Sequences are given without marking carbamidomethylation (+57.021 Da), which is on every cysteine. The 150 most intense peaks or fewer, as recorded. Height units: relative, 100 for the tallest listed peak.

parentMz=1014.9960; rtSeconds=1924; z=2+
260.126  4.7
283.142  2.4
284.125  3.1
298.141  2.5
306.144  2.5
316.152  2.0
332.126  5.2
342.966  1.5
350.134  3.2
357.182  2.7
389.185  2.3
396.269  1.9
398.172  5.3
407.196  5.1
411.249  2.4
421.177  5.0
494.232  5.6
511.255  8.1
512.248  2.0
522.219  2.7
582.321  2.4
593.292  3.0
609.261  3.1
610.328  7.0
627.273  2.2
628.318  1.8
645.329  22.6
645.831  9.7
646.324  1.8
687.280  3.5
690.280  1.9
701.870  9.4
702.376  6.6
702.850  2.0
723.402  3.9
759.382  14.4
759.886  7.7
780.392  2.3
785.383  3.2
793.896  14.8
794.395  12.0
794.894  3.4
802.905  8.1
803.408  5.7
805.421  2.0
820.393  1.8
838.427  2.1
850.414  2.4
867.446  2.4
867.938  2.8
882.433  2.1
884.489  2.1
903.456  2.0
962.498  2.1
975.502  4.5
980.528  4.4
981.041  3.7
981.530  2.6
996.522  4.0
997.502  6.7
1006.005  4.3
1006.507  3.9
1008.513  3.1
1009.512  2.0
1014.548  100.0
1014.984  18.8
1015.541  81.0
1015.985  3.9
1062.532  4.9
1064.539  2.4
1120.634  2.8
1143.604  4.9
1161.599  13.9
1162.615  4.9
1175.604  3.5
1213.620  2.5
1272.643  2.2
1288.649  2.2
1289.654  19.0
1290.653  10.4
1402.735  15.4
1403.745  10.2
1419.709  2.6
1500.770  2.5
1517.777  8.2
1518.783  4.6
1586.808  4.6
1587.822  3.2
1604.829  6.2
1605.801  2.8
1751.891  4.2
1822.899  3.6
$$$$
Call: NPADLVIDHSVQIDSFATS
Confidence in the match: 99%
Other possibilities: none
Elemental formula: C88H137N23O32 | Explained intensity: 54% | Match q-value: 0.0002 | Protein match: Aconitate hydratase (acnA, Q1DCK3) | Observed mass: 2027.977 Da | Peptide ends: one end was not made by the enzyme | Order not shown by the fragments: N1-A3
Fragment matches:
- b12^2+, 645.329
- b12, 1289.654
- b13, 1402.735
- b15-H2O^2+, 793.896
- b14^2+, 759.382
- b11, 1161.599
- b15-H2O^2+ isotope, 794.395
- b12 isotope, 1290.653
- b13 isotope, 1403.745
- b12^2+ isotope, 645.831
- b13^2+, 701.870
- b14, 1517.777
- b5, 511.255
- b15^2+, 802.905
- b14^2+ isotope, 759.886
- b6, 610.328
- b13^2+ isotope, 702.376
- b15, 1604.829
- b15^2+ isotope, 803.408
- b5-NH3, 494.232
- b4, 398.172
- internal DSF-H2O, 332.126
- y4-H2O, 407.196
- internal DSFA, 421.177
- b11-H2O, 1143.604
- b10, 1062.532
- y3-H2O, 260.126
- b15-H2O, 1586.808
- b14 isotope, 1518.783
- b9, 975.502
- prec-H2O^2+, 1006.005
- b16, 1751.891
- prec-H2O^2+ isotope, 1006.507
- b7, 723.402
- b17, 1822.899
- b15-H2O^2+ 2nd isotope, 794.894
- internal DSF, 350.134
- b15-H2O isotope, 1587.822
- y6-H2O, 609.261
- internal PAD, 284.125
- b6-NH3, 593.292
- b16-NH3^2+, 867.938
- internal QID, 357.182
- y13, 1419.709
- b14-NH3, 1500.770
- internal SFA, 306.144
- internal IDS-H2O, 298.141
- y8-H2O, 850.414
- b16-H2O^2+, 867.446
- b3, 283.142
- y6, 627.273
- b12-NH3, 1272.643
- b18^2+, 962.498
- b8, 838.427
- internal IDS, 316.152
- b17-NH3^2+, 903.456
- y5, 512.248

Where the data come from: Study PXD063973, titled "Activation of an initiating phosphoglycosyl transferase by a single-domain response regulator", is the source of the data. The sample derives from Myxococcus xanthus DK 1622. Experimental condition: strain: DK1622 background; material: cells. Proteins were proteolysed with trypsin. MS2 spectra: HCD, acquired on Orbitrap Exploris 480.